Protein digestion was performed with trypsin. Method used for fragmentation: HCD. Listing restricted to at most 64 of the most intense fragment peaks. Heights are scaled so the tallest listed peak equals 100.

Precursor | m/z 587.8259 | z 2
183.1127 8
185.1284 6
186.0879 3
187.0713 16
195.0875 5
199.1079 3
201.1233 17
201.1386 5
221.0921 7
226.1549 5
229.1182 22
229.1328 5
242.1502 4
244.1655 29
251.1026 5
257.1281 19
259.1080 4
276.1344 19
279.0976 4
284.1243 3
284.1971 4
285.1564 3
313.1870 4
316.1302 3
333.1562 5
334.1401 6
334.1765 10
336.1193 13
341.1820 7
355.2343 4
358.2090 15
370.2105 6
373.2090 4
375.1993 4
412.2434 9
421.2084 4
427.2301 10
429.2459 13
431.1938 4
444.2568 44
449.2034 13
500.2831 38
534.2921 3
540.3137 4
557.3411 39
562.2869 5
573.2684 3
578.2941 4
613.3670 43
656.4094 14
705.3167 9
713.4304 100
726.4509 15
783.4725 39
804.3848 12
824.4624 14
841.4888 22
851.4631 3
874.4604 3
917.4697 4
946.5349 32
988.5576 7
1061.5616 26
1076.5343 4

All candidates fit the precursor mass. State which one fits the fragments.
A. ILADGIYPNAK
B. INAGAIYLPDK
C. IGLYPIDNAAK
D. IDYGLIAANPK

Option: D; peptide: IDYGLIAANPK.

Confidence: secure, 99%
Ions assigned:
y2 244.1655
y3 358.2090
y4 429.2459
y5 500.2831
y6 613.3670
y7 726.4509
y8 783.4725
y9 946.5349
y10 1061.5616
b2 229.1182
b4 449.2034
b5 562.2869
y2-H2O 226.1549
y3-NH3 341.1820
b4-H2O 431.1938
a2 201.1233
a4 421.2084
a5 534.2921
internal GLI 284.1971
internal YGL 334.1765
internal DYG 336.1193
internal GLIA 355.2343
internal IAAN 370.2105
Probably mixed in: GEFQGVLPTAR (2+), giving b2 187.0713, b3 334.1401, y4 444.2568, y5 557.3411, y6 656.4094, y7 713.4304, y8 841.4888, y9 988.5576